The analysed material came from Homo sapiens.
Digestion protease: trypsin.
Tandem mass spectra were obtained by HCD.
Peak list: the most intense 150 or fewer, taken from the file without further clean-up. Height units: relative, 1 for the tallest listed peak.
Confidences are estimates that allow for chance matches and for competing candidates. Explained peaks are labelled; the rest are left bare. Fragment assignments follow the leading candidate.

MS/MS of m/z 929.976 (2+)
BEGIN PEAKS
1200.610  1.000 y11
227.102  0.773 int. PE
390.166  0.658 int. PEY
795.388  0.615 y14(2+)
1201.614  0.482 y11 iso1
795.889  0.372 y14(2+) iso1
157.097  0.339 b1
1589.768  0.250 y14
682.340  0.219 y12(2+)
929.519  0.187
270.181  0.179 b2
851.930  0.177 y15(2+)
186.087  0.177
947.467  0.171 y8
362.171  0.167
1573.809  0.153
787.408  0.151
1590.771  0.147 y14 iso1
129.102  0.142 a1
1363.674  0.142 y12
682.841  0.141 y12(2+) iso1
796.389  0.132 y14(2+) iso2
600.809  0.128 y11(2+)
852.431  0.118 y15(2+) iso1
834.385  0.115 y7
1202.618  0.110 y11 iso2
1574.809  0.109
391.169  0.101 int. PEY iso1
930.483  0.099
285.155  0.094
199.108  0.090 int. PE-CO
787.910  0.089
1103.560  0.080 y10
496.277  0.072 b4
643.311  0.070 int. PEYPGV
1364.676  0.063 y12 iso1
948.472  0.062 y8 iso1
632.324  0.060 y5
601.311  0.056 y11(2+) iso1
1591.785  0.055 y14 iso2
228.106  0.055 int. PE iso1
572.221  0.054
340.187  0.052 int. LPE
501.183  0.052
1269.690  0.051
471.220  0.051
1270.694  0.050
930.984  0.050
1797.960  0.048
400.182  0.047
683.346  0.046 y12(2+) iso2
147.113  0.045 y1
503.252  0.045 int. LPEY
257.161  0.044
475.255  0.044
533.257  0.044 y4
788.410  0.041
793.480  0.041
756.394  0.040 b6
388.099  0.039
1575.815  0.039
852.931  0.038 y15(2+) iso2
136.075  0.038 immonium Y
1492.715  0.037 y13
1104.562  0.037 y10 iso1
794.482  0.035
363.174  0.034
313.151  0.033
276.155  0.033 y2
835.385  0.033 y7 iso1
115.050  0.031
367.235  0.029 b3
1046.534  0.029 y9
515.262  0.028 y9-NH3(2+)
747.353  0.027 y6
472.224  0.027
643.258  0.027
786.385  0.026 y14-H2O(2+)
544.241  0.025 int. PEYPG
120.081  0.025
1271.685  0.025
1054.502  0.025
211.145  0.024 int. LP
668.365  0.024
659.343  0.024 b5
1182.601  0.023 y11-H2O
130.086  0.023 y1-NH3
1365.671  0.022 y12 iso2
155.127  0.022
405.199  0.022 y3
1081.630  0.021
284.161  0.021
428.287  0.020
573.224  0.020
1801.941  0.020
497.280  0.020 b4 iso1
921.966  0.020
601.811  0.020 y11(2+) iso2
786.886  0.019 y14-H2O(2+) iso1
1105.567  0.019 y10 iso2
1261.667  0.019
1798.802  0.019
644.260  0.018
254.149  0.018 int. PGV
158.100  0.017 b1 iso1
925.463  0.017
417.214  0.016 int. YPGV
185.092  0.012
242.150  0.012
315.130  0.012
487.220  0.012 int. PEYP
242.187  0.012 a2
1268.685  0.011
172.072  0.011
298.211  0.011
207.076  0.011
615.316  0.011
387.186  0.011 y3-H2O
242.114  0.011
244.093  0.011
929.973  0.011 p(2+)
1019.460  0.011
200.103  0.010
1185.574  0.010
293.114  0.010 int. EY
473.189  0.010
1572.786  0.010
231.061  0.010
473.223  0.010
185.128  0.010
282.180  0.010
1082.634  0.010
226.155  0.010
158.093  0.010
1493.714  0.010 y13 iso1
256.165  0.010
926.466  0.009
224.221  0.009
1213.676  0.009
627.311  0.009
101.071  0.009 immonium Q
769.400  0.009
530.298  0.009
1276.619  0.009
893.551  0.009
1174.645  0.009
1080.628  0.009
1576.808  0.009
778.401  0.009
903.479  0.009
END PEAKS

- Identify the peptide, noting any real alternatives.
  [Carbamyl]-LLPEYPGVLSDVQEEK - very high, 99%

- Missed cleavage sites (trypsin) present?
  The peptide contains none.